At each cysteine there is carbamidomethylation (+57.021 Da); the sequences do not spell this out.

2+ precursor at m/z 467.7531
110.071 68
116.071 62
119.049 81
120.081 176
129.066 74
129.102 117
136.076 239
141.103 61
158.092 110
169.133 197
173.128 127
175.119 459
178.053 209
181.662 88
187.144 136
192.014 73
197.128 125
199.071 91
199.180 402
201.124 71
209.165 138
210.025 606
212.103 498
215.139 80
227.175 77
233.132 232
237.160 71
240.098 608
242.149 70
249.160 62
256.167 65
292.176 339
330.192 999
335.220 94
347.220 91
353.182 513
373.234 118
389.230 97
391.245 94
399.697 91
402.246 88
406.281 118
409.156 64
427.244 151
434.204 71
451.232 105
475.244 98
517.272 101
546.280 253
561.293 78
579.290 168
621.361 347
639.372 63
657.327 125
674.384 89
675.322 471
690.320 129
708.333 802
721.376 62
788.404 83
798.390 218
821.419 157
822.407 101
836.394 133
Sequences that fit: {"LIEQFER": "98%"}
Cleavages seen: 5 of 6
Neutral mass: 933.492 Da
Residues the ladder does not order: F5-E6
Peak annotations: 175.119 y1 | 451.232 y3 | 579.290 y4 | 708.333 y5 | 821.419 y6 | 227.175 b2 | 158.092 y1-NH3 | 434.204 y3-NH3 | 690.320 y5-H2O | 209.165 b2-H2O | 199.180 a2 | 120.081 imm. F
Probable co-eluting peptide: M[Oxidation]IEAYHR, charge 2, m/z 468.23; its peaks: 475.244 y3 | 546.280 y4 | 675.322 y5 | 788.404 y6

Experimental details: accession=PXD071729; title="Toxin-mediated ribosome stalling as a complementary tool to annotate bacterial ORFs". Sample from Mycobacterium tuberculosis H37Rv. Proteins were digested with trypsin. The instrument was Orbitrap Eclipse.